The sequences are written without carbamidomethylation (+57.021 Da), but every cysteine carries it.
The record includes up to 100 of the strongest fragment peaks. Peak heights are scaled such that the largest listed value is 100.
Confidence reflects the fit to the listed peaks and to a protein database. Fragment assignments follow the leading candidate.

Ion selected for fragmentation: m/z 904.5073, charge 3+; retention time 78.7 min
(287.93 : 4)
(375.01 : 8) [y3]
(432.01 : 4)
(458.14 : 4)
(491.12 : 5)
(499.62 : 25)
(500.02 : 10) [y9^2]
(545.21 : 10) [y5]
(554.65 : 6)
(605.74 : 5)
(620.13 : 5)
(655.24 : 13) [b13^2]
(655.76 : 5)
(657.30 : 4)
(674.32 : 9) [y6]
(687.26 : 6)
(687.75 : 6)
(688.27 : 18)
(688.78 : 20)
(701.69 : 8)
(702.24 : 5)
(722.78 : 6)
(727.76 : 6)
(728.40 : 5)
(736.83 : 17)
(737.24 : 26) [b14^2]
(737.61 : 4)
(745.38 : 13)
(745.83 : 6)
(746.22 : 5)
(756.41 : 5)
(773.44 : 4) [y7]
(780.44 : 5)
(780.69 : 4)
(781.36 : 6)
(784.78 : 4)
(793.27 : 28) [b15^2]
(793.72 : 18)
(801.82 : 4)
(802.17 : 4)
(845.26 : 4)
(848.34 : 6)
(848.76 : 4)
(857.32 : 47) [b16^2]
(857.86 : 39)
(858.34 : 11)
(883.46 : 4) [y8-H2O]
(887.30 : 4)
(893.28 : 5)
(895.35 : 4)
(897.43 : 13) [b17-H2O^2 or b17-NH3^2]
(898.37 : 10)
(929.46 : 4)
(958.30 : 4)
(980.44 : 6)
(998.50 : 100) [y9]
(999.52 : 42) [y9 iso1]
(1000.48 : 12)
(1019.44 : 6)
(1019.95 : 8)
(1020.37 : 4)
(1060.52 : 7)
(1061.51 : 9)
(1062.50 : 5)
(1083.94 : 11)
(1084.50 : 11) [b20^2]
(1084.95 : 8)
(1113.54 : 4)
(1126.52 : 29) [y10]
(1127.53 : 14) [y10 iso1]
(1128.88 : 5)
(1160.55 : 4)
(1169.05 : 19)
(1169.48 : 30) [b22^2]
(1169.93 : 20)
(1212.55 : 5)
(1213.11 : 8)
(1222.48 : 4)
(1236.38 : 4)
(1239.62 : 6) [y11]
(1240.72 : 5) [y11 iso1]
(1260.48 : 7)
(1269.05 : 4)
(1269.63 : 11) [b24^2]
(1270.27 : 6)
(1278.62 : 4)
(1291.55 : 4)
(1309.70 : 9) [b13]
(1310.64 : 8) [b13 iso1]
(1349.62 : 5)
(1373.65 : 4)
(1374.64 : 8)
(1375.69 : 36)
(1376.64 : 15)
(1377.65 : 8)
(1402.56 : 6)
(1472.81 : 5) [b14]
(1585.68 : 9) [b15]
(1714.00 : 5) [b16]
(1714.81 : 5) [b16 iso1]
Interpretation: VIGTGTVKPVEEVYIQPQVEGLSIR - 0.99
PTMs: none
Elemental formula: C122H203N31O38
Calculated monoisotopic mass: 2710.4905 Da
Error: +3.5 ppm
Share of listed intensity explained: 44%
Cleavages seen: 9 of 24
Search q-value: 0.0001
Residues whose order the peaks leave open: V1-V13, P17-Q18, G21-L22, S23-I24

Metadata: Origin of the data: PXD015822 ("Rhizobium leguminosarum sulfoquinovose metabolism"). The origin of the sample is Rhizobium cf. leguminosarum. The study examines how Rhizobium leguminosarum metabolises sulfoquinovose by comparing whole-cell proteomes of cultures grown with and without sulfoquinovose. Five biological replicates per growth condition were analysed by label-free quantification. Experimental condition: material: whole cell lysate; treatment: sulfoquinovose. Protease used: trypsin. The instrument was LTQ Orbitrap Elite, and the fragmentation method was CID. Expect fragment mass errors of up to 0.5 m/z.